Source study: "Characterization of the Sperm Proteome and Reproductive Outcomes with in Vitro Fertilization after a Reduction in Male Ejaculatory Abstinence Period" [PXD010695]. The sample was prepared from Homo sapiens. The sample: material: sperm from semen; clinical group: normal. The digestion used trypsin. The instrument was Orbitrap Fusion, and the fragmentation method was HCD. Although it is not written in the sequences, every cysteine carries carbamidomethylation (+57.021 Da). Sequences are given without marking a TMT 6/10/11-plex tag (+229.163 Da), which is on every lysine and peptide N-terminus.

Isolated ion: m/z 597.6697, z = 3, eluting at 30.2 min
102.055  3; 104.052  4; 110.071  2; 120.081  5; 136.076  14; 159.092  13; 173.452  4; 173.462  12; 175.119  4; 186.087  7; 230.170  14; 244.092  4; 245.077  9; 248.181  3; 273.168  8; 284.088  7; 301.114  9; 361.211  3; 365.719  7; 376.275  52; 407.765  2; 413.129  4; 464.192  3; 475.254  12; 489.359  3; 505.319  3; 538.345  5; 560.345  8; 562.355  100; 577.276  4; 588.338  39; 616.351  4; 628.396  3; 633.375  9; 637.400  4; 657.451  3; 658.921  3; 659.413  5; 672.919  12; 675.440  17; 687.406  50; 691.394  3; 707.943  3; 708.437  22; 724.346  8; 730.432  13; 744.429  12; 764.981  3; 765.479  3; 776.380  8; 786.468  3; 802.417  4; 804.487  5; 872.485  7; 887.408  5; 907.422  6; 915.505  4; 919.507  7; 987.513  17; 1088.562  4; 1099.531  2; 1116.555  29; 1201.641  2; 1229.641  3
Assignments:
- y(1), 376.28
- y(2), 562.36
- y(3), 675.44
- y(4), 804.49
- y(5), 919.51
- b(1), 361.21
- b(2), 475.25
- b(3), 588.34
- b(4), 687.41
- b(5), 744.43
- b(6), 872.49
- b(7), 987.51
- b(8), 1116.56
- b(9), 1229.64
- y(2)-NH3^2+, 273.17
- y(4)-H2O, 786.47
- b(8)-NH3, 1099.53
- a(3), 560.35
- a(4), 659.41
- a(8), 1088.56
- a(9), 1201.64
- int. GQ, 186.09
- int. QD, 244.09
- int. DE, 245.08
- int. GQD, 301.11
- E immonium, 102.06
- M immonium, 104.05
- W immonium, 159.09
- whole tag, 230.17
Plausible peptides:
* MNLVGQDEIWK: near certain, 99%
Mods: only the fixed ones; Formula: C75[13C]8H133N17[15N]2O22S; Calculated mass: 1789.9802 Da; Intensity explained: 69%; Bonds covered: 10 of 10; Organism: Homo sapiens; Neutral mass: 1789.987 Da; Residues whose order the peaks leave open: none
Another precursor seems to contribute: LGSECMYFLECR (3+), giving y(1) 175.12, y(3) 464.19, y(4) 577.28, b(4) 616.35, y(5) 724.35, b(5) 776.38, y(6) 887.41, b(6) 907.42